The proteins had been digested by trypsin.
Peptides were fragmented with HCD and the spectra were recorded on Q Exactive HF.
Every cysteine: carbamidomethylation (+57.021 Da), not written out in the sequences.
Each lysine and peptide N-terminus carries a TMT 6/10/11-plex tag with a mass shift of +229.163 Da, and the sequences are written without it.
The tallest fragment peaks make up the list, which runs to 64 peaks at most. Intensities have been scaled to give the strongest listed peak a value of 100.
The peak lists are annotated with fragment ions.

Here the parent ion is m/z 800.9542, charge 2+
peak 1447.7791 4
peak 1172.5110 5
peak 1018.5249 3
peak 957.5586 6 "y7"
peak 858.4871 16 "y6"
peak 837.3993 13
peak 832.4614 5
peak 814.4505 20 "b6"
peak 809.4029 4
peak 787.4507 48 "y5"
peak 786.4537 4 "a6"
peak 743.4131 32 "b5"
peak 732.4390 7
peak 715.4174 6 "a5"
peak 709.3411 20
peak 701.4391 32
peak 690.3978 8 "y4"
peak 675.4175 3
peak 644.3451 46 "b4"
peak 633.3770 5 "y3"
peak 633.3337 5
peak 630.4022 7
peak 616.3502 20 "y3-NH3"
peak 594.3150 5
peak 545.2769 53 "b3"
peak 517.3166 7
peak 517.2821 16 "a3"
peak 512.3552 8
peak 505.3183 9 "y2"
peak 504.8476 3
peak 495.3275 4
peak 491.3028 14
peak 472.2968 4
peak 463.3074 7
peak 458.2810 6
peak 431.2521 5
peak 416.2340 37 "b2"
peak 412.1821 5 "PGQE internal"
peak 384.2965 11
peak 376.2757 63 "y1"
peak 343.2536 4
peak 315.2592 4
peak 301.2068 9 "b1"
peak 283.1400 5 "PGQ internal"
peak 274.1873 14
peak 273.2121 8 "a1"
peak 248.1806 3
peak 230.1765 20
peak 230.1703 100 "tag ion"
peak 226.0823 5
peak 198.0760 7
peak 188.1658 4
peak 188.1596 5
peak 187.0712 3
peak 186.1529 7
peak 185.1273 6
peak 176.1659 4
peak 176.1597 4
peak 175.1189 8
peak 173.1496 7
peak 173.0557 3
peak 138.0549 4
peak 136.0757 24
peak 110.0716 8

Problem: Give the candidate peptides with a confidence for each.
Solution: ADEVVAPGQEK
P(correct): 99%